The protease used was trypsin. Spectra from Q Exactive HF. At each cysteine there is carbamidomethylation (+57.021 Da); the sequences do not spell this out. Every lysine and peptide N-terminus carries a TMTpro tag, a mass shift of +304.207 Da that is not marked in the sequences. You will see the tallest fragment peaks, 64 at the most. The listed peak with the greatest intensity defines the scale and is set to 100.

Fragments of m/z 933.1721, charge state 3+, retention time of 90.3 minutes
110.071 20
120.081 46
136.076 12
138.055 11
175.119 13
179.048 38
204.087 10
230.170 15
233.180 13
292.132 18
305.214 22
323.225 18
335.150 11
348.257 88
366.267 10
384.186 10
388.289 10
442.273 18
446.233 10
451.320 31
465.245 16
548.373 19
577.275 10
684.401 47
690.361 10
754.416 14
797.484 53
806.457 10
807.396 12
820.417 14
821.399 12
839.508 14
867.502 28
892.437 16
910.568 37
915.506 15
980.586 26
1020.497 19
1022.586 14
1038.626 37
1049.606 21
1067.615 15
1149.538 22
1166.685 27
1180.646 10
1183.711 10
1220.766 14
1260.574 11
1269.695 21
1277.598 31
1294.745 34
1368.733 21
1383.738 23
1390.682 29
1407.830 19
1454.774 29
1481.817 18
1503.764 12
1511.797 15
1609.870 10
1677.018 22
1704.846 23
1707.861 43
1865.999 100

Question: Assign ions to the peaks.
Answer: {"y1": 175.12, "y2": 335.15, "y4": 577.28, "y5": 690.36, "y6": 821.40, "y7": 892.44, "y8": 1020.50, "y9": 1149.54, "y10": 1277.60, "y11": 1390.68, "y12": 1503.76, "b1": 442.27, "b3": 684.40, "b4": 797.48, "b5": 910.57, "b6": 1038.63, "b7": 1166.69, "b8": 1294.75, "b9": 1407.83, "y10-NH3": 1260.57, "H immonium": 110.07, "whole tag": 305.21}

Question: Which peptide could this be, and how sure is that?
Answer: HLEILQQQLLQEQAMLLECR
How sure: secure, 99%

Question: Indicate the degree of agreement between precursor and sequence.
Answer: Using the theoretical m/z of 933.1723, one obtains an error of -0.2 ppm.